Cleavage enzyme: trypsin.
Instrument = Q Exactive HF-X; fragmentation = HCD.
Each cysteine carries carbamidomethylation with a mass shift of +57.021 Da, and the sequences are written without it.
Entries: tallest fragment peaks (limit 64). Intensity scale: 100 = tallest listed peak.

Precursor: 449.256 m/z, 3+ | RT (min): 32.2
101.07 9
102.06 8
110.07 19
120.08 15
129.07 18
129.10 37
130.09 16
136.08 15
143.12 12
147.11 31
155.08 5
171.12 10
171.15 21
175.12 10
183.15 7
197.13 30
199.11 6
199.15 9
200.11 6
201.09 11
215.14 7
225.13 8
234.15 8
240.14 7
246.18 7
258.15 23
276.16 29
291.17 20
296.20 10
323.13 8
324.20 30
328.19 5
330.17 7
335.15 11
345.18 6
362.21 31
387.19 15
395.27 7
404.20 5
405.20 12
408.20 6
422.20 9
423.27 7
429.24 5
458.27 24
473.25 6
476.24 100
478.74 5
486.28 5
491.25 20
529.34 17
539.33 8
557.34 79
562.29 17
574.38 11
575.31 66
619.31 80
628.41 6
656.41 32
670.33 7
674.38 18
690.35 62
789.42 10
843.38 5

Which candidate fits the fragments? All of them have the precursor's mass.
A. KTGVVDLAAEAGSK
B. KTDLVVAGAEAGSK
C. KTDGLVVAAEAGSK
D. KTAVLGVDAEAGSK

B, that is, KTDLVVAGAEAGSK. b and y ions matched in the spectrum: 6 for A, 13 for B, 8 for C and 6 for D.

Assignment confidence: 0.99
Peaks accounted for:
619.31  y7
557.34  b5
690.35  y8
129.10  y1-H2O
656.41  b6
147.11  y1
362.21  y4
458.27  b4
491.25  y5
291.17  y3
562.29  y6
529.34  a5
130.09  y1-NH3
789.42  y9
234.15  y2
102.06  E immonium
539.33  b5-H2O
330.17  int(TDL)
628.41  a6
345.18  b3
200.11  int(AGA)
429.24  int(TDLV)